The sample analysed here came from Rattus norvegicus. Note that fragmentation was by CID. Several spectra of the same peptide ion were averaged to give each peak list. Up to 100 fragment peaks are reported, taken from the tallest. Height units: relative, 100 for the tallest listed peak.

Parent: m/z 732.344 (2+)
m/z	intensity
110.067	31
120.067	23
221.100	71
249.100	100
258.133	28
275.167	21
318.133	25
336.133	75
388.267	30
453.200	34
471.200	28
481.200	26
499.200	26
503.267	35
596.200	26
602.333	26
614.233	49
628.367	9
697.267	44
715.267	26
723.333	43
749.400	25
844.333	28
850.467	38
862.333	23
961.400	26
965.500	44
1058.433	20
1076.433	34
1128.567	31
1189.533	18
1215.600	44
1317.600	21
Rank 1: Q(pyro)HSYDTFVDLQK
Certainty: firm
Modifications: cyclisation to pyroglutamate on Q1
Molecular formula: C66H94N16O22
Bonds covered: 10 of 11
Organism: Rattus norvegicus
Residues the ladder does not order: Q1-H2
Interpreted peaks:
y2 275.167
y3 388.267
y4 503.267
y5 602.333
y6 749.400
y7 850.467
y8 965.500
y9 1128.567
y10 1215.600
b2 249.100
b3 336.133
b4 499.200
b5 614.233
b6 715.267
b7 862.333
b8 961.400
b8(2+) 481.200
b9 1076.433
b10 1189.533
b11 1317.600
b5-H2O 596.200
b6-H2O 697.267
b7-H2O 844.333
b9-H2O 1058.433
a2 221.100
a4 471.200
precursor-H2O(2+) 723.333